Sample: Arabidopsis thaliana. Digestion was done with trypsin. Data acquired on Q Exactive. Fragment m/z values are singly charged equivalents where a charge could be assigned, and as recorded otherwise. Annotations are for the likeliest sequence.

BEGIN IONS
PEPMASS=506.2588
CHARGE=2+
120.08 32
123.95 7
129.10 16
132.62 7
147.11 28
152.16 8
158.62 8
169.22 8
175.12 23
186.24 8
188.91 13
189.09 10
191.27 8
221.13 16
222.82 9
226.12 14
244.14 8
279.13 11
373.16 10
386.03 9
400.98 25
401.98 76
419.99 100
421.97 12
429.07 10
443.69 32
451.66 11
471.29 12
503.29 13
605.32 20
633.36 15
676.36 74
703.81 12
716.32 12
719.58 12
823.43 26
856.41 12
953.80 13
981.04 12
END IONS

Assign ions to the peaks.
y1+ 175.12
y5+ 605.32
y6+ 676.36
y7+ 823.43
b2+ 189.09
immonium F 120.08

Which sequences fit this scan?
{"TSFATTEVR": "99%"}

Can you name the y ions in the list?
y1, y5, y6 and y7.

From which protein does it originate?
187-kDa microtubule-associated protein AIR9 (AIR9, F4IIU4), residues 1634 to 1642; number of other genes with the same peptide: 1.

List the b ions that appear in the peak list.
b2.